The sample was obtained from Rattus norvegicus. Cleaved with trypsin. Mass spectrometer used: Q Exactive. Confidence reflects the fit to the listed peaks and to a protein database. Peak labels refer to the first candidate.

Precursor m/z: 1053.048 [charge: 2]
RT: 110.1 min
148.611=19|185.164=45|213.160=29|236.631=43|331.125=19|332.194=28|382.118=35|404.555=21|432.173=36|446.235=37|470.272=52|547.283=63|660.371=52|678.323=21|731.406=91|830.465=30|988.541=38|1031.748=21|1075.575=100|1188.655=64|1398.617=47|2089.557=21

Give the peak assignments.
185.164 a2 | 213.160 b2 | 331.125 int. TND | 332.194 y4 | 432.173 int. TTND | 446.235 y5 | 547.283 y6 | 660.371 y7 | 731.406 y8 | 830.465 y9 | 988.541 y11 | 1075.575 y12 | 1188.655 y13

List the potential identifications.
LVTTNDC[+57.0215]ILSSAVALTNGAGK
Chance of being right: 99%
Competing matches: none found

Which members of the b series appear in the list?
b2.

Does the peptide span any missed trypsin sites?
There are none.